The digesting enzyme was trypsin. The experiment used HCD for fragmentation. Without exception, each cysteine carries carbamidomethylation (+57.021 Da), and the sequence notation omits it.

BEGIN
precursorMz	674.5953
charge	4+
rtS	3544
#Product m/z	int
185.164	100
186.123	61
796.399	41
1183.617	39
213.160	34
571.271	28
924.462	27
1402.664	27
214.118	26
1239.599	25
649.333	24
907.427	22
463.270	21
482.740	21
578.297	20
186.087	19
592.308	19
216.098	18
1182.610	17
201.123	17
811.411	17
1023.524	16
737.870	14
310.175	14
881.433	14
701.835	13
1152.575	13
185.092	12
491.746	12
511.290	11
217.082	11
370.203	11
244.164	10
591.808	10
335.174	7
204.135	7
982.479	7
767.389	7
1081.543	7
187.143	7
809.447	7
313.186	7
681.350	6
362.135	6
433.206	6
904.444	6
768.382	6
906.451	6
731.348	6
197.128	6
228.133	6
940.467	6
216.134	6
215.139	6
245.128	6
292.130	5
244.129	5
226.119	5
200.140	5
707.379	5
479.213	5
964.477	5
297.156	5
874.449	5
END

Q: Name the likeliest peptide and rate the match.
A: VLPSKEEPVNTVYSEVQFADKMGK
Certainty: confident, 99%

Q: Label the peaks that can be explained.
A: 185.092 [int. PS]; 185.164 [a2]; 186.123 [y2-H2O]; 197.128 [int. PV]; 200.140 [int. VQ-CO]; 201.123 [int. TV]; 204.135 [y2]; 213.160 [b2]; 214.118 [int. VN]; 216.098 [int. NT]; 216.134 [int. SK]; 217.082 [int. SE]; 228.133 [int. VQ]; 244.129 [int. DK]; 313.186 [int. PSK]; 335.174 [y3]; 463.270 [y4]; 479.213 [int. VYSE]; 511.290 [int. PVNTV]; 571.271 [int. PSKEE]; 578.297 [y5]; 649.333 [y6]; 701.835 [y12^2]; 796.399 [y7]; 906.451 [y8-H2O]; 907.427 [y8-NH3]; 924.462 [y8]; 1023.524 [y9]; 1152.575 [y10]; 1239.599 [y11]; 1402.664 [y12]

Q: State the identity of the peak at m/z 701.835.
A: What appears at m/z 701.835 is y12^2, namely the last 12 residues (YSEVQFADKMGK), charge 2+.